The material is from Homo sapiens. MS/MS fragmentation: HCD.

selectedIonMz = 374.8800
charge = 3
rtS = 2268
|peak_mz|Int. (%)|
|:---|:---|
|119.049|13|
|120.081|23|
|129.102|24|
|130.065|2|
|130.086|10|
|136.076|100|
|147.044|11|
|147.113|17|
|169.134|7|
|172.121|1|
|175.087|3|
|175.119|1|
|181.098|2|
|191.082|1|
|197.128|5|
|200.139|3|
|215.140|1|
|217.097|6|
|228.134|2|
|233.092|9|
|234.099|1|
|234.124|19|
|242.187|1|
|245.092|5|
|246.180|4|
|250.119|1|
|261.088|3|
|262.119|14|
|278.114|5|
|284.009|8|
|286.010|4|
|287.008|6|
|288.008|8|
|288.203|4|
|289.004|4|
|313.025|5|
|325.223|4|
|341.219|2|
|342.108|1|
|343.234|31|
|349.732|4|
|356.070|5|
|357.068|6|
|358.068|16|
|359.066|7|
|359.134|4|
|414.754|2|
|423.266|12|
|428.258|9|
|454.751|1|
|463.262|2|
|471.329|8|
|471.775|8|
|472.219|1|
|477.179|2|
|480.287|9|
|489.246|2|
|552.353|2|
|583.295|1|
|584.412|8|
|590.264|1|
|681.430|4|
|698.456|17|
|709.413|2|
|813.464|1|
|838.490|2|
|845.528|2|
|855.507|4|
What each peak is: 147.113 y1; 246.180 y2; 343.234 y3; 172.121 y3²⁺; 471.329 y4; 584.412 y5; 698.456 y6; 349.732 y6²⁺; 845.528 y7; 423.266 y7²⁺; 480.287 y8²⁺; 278.114 b2; 129.102 y1-H2O; 130.086 y1-NH3; 325.223 y3-H2O; 681.430 y6-NH3; 341.219 y6-NH3²⁺; 414.754 y7-NH3²⁺; 471.775 y8-NH3²⁺; 261.088 b2-NH3; 250.119 a2; 169.134 int. PV-CO; 197.128 int. PV; 200.139 int. NL-CO; 228.134 int. NL; 234.124 int. NF-CO; 242.187 int. LK; 262.119 int. NF; 489.246 int. NFNL; 120.081 immonium F; 136.076 immonium Y
Interpretation: YNFNLKPVK - 0.99
Intensity explained: 69%; Cleavages seen: 8 of 8; Source protein: Pre-mRNA-processing-splicing factor 8 (PRPF8, Q6P2Q9); Location: 520-528; Species: Homo sapiens; Residues the ladder does not order: none